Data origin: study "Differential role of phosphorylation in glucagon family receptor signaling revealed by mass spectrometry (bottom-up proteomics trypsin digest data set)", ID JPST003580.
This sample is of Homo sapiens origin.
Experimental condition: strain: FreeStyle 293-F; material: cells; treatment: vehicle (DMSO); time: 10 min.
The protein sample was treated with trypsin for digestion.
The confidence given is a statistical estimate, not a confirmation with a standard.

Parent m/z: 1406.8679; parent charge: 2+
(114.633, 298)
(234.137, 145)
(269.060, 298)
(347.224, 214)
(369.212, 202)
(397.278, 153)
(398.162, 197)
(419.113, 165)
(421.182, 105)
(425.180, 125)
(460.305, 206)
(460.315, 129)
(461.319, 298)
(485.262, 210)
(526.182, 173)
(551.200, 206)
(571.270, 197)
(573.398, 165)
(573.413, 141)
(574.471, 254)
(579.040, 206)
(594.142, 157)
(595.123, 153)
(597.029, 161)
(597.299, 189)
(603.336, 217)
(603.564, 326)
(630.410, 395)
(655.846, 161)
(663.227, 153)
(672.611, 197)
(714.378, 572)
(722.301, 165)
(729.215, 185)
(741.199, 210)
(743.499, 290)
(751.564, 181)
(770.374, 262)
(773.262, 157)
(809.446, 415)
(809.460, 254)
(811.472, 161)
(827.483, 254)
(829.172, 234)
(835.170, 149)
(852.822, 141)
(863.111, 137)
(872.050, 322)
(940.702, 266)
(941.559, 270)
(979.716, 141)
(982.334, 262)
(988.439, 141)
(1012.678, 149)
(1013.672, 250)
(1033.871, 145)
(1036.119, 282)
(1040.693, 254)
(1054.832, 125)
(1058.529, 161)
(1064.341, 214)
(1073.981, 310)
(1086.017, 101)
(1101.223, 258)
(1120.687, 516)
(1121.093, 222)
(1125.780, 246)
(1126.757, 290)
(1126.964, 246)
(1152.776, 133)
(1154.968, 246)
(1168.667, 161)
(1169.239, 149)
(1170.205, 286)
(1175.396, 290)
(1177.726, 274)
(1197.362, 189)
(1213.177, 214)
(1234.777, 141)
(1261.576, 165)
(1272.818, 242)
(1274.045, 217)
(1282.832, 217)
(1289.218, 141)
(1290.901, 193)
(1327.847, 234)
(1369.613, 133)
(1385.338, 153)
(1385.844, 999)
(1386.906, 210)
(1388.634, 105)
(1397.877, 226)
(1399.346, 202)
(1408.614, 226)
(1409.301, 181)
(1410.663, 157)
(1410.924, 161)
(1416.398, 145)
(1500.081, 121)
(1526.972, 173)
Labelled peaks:
* 347.224 = y3
* 460.315 = y4
* 573.398 = y5
* 630.410 = y6
* 743.499 = y7
* 1012.678 = y9
* 1125.780 = y10
* 1272.818 = y11
* 1327.847 = y23 2+
* 369.212 = b3
* 714.378 = b6
* 827.483 = b7
* 1120.687 = b19 2+
* 872.050 = y15-NH3 2+
* 809.460 = b7-H2O
* 1397.877 = precursor-H2O 2+
* 397.278 = int. ILGI
Best hit: (cam)-TPILMTILINFLIFIRILGILLSK
Confidence: strong
Mods: carbamidomethylation on the N-terminus
Elemental formula: C137H234N30O30S
Precursor error: -7.7 ppm
Bonds covered: 12 of 23
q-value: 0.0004
Observed mass: 2811.721 Da